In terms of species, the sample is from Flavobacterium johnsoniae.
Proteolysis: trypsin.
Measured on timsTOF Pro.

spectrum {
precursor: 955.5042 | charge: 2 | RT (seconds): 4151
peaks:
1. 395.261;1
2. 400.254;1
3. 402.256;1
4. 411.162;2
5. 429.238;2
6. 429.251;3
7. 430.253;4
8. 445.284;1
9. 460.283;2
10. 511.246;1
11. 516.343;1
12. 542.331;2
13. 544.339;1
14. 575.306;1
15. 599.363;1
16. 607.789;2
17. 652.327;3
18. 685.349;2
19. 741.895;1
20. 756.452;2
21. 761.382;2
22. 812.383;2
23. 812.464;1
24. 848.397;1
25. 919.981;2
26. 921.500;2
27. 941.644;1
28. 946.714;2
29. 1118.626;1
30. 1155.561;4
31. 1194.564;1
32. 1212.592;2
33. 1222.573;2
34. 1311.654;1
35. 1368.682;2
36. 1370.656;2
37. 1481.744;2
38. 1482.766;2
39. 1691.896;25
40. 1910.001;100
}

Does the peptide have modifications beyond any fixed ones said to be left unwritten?
None.

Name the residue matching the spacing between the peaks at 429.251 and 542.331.
Observed 113.080, residue mass 113.084, matched to leucine or isoleucine (L/I).

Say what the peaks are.
460.28,y4
575.31,y5 +D
761.38,y7 +AD
848.40,y8 +S
1155.56,y11 +GIH
1212.59,y12 +G
1311.65,y13 +V
1368.68,y14 +G
1481.74,y15 +I
1691.90,y17 +PI
919.98,y18^2 +F
429.25,b4
542.33,b5 +I
599.36,b6 +G
812.46,b9 +VGG
1194.56,y12-H2O
1910.00,precursor
411.16,int HSAD

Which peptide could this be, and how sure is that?
AFPIIGVGGIHSADDAIEK - 0.99

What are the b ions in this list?
b4, b5, b6 and b9.

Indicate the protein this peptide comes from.
Dihydroorotate dehydrogenase (quinone) (pyrD, A5FHT2), residues 293 to 311.

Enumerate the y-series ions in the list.
y4, y5, y7, y8, y11, y12, y13, y14, y15, y17 and y18.

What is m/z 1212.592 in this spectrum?
Identity of m/z 1212.592: y12 - the last 12 residues (GGIHSADDAIEK), charge 1+.